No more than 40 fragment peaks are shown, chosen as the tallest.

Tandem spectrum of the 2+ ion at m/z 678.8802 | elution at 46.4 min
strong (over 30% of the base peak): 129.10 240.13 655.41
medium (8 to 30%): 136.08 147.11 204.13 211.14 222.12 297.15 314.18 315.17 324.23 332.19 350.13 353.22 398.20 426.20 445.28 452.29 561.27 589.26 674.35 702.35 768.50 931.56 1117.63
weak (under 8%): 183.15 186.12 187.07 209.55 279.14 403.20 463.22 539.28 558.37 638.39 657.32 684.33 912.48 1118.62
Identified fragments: y(1)-H2O 129.10 | imm(Y) 136.08 | y(1) 147.11 | int LP-CO 183.15 | y(2)-H2O 186.12 | int GE 187.07 | y(2) 204.13 | int LP 211.14 | b(2)-H2O 222.12 | b(2) 240.13 | b(3)-H2O 279.14 | b(3) 297.15 | y(3)-H2O 314.18 | y(3)-NH3 315.17 | int LPL 324.23 | y(3) 332.19 | int GEY 350.13 | a(4) 398.20 | b(4) 426.20 | y(4) 445.28 | int PLLQ 452.29 | int GEYL 463.22 | a(5) 561.27 | b(5) 589.26 | y(6)-NH3 638.39 | y(6) 655.41 | a(6) 674.35 | b(6)-H2O 684.33 | b(6) 702.35 | y(7) 768.50 | b(8) 912.48 | y(8) 931.56 | y(10) 1117.63
ID: (-17.03)-QKGEYLPLLQGK (0.99)
Protein match: Ornithine transcarbamylase, mitochondrial (Otc, P11725)
Location: 69-80
Precursor neutral mass: 1355.746 Da

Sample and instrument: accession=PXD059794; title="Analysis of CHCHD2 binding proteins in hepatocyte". The sample derives from Mus musculus. Recorded for this sample: material: primary hepatocytes; genotype: overexpression of human CHCHD2 (adenovirus); extract: co-immunoprecipitation eluate. Digest: trypsin. What were the spectra measured on? Q Exactive HF.